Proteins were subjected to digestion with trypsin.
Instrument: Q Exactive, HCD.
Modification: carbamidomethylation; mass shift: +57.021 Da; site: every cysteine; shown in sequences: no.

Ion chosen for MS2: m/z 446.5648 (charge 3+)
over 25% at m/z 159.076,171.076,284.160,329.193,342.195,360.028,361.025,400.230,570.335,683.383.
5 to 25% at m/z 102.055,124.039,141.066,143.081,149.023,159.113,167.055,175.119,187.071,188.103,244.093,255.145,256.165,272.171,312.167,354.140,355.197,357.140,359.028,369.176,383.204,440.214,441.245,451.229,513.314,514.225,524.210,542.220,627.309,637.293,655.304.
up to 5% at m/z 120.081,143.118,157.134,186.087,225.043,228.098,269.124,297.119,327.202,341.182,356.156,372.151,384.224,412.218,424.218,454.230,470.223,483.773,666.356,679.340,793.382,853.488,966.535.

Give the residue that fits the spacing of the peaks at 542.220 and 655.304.
Measured gap 113.084 versus residue mass 113.084: a match to leucine or isoleucine (L/I).

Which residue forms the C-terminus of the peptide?
R = arginine.

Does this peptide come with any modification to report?
Yes; oxidation on P6 and oxidation on P9.

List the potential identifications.
GEGGAP[Oxidation]GLP[Oxidation]GIAGPR, probable

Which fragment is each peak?
102.06: E immonium
143.08: int(P[Oxidation]G-CO)
159.08: a2
171.08: int(P[Oxidation]G)
175.12: y1
186.09: int(GGA)
187.07: b2
244.09: b3
255.15: y2-NH3
272.17: y2
284.16: int(P[Oxidation]GL)
312.17: y3-NH3
329.19: y3
341.18: int(GLP[Oxidation]G)
342.20: y7²⁺
354.14: b5-H2O
355.20: int(AP[Oxidation]GL)
372.15: b5
383.20: y4-NH3
400.23: y4
412.22: int(P[Oxidation]GIAG)
454.23: int(P[Oxidation]GLP[Oxidation]G)
483.77: y10²⁺
513.31: y5
514.23: a7
524.21: b7-H2O
542.22: b7
570.34: y6
627.31: a8
637.29: b8-H2O
655.30: b8
666.36: y7-NH3
683.38: y7
853.49: y9
966.54: y10